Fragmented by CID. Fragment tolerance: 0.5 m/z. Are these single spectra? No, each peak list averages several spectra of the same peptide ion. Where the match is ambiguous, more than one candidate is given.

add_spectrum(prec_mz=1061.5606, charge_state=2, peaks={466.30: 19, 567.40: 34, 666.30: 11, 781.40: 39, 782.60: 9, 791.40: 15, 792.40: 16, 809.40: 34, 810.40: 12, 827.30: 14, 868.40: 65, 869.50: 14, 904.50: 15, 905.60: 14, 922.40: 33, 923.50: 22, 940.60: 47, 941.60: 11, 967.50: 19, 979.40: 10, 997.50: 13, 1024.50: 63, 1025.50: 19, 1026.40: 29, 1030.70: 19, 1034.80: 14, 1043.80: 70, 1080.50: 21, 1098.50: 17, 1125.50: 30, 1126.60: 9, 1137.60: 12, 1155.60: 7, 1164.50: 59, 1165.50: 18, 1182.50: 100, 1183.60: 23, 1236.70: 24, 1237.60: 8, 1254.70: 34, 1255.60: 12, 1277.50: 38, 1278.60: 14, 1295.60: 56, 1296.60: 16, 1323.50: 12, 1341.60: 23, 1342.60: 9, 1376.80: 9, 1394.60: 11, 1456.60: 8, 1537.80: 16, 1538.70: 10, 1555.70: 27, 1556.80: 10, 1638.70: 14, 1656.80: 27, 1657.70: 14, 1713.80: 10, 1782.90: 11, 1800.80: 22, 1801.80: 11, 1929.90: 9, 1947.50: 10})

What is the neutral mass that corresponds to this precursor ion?
2121.107 Da, found by subtracting 1.00728 from the m/z and multiplying the difference by 2.

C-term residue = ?
R (arginine).

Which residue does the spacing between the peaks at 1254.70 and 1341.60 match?
Gap of 86.90 observed, consistent with residue mass 87.03 for serine (S).

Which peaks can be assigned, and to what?
* 466.30 = y4
* 567.40 = y5
* 666.30 = y6
* 781.40 = y7
* 782.60 = y7 M+1
* 792.40 = y16^2
* 809.40 = b9-H2O
* 827.30 = b9 or y17^2
* 868.40 = y8
* 869.50 = y8 M+1
* 922.40 = b10-H2O
* 940.60 = y19^2 or b10
* 967.50 = y9
* 997.50 = b11
* 1024.50 = y10
* 1025.50 = y10 M+1
* 1080.50 = b12-H2O
* 1098.50 = b12
* 1125.50 = y11
* 1126.60 = y11 M+1
* 1137.60 = b13-H2O
* 1155.60 = b13
* 1182.50 = y12
* 1183.60 = y12 M+1
* 1236.70 = b14-H2O
* 1254.70 = b14
* 1255.60 = b14 M+1
* 1295.60 = y13
* 1296.60 = y13 M+1
* 1341.60 = b15
* 1342.60 = b15 M+1
* 1394.60 = y14
* 1456.60 = b16
* 1537.80 = b17-H2O
* 1538.70 = b17-H2O M+1
* 1555.70 = b17
* 1556.80 = b17 M+1
* 1656.80 = b18
* 1657.70 = b18 M+1
* 1713.80 = b19
* 1782.90 = b20-H2O
* 1800.80 = b20
* 1801.80 = b20 M+1
* 1929.90 = b21-H2O

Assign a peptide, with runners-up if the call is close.
GANLLASTVLGTGVSDVTGSFR
Confidence in the match: 0.99

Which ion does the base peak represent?
At m/z 1182.50: y12, corresponding to the last 12 residues (GTGVSDVTGSFR), charge 1+.